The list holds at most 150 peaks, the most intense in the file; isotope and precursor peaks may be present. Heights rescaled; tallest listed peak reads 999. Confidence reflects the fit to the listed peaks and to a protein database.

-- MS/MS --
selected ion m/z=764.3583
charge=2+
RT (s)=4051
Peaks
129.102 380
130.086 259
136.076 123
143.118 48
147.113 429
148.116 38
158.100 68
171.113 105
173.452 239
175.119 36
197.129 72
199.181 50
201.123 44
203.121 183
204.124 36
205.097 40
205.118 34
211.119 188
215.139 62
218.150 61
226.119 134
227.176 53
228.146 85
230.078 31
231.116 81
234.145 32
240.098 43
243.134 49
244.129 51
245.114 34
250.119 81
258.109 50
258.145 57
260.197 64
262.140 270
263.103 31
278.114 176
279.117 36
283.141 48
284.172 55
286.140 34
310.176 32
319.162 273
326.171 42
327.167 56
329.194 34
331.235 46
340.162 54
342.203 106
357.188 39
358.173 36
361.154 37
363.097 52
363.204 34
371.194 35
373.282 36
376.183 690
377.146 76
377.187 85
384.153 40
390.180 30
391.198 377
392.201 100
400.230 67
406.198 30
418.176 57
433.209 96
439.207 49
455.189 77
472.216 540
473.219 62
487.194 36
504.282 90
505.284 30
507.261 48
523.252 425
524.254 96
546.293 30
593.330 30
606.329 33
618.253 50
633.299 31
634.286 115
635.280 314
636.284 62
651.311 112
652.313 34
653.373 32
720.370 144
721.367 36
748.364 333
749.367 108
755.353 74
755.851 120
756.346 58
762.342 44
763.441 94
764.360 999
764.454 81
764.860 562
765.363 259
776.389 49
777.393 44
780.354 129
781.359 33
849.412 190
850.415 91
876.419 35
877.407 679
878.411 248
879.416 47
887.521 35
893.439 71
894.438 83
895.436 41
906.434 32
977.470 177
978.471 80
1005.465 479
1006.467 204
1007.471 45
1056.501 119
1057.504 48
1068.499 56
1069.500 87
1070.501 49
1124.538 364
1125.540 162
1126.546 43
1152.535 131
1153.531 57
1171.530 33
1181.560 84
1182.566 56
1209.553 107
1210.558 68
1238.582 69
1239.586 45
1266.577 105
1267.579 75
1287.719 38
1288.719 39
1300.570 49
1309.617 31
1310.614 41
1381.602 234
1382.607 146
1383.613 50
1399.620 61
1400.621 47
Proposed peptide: AREDYLEQFGGDK (0.99)
Modified residues: none
Elemental formula: C66H98N18O24
Calculated monoisotopic mass: 1526.7001 Da
Precursor error: +1.3 ppm
Intensity explained: 75%
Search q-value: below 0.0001
Protein: Lysine 5,6-aminomutase alpha subunit (FN1863, Q8RHX7)
Protein positions: 136-148
Precursor neutral mass: 1526.702 Da
Order not fixed by the main ion series: A1-R2
What each peak is:
- y1, 147.113
- y2, 262.140
- y3, 319.162
- y4, 376.183
- y5, 523.252
- y6, 651.311
- y7, 780.354
- y8, 893.439
- y9, 1056.501
- y10, 1171.530
- y11, 1300.570
- b2, 228.146
- b3, 357.188
- b4, 472.216
- b5, 635.280
- b6, 748.364
- b7, 877.407
- b7²⁺, 439.207
- b8, 1005.465
- b9, 1152.535
- b10, 1209.553
- b11, 1266.577
- b12, 1381.602
- y1-H2O, 129.102
- y1-NH3, 130.086
- y2-H2O, 244.129
- y2-NH3, 245.114
- y4-H2O, 358.173
- y6-H2O, 633.299
- y6-NH3, 634.286
- y7-H2O, 762.342
- y8-NH3, 876.419
- b2-NH3, 211.119
- b3-NH3, 340.162
- b4-NH3, 455.189
- b5-NH3, 618.253
- a3, 329.194
- a6, 720.370
- a7, 849.412
- a8, 977.470
- a9, 1124.538
- a10, 1181.560
- a11, 1238.582
- precursor-H2O²⁺, 755.353
- precursor-NH3²⁺, 755.851
- precursor²⁺, 764.360
- int. FG, 205.097
- int. LE-CO, 215.139
- int. GGD, 230.078
- int. EQ-H2O, 240.098
- int. LE, 243.134
- int. EQ, 258.109
- int. LEQ, 371.194
- int. FGGD, 377.146
- int. QFGG, 390.180
- int. YLE, 406.198
- imm. Y, 136.076
- y1 isotope, 148.116
- y4 isotope, 377.187
- b4 isotope, 473.219
- y5 isotope, 524.254
- b5 isotope, 636.284
- y6 isotope, 652.313
- a6 isotope, 721.367
- b6 isotope, 749.367
- precursor-NH3²⁺ isotope, 756.346
- precursor²⁺ isotope, 764.860
- precursor²⁺ 2nd isotope, 765.363
- y7 isotope, 781.359
- a7 isotope, 850.415
- b7 isotope, 878.411
- b7 2nd isotope, 879.416
- a8 isotope, 978.471
- b8 isotope, 1006.467
- b8 2nd isotope, 1007.471
- y9 isotope, 1057.504
- a9 isotope, 1125.540
- a9 2nd isotope, 1126.546
- b9 isotope, 1153.531
- a10 isotope, 1182.566
- b10 isotope, 1210.558
- a11 isotope, 1239.586
- b11 isotope, 1267.579
- b12 isotope, 1382.607
- b12 2nd isotope, 1383.613

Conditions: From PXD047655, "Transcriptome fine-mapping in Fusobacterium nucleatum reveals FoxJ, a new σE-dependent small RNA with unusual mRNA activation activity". The sample was obtained from Fusobacterium nucleatum subsp. nucleatum ATCC 23726. Experimental condition: strain: ATCC 23726; material: cells; genome: NZ_CP028109.1. The sample was digested using trypsin. For these measurements the instrument was Orbitrap Fusion and fragmentation was done by HCD.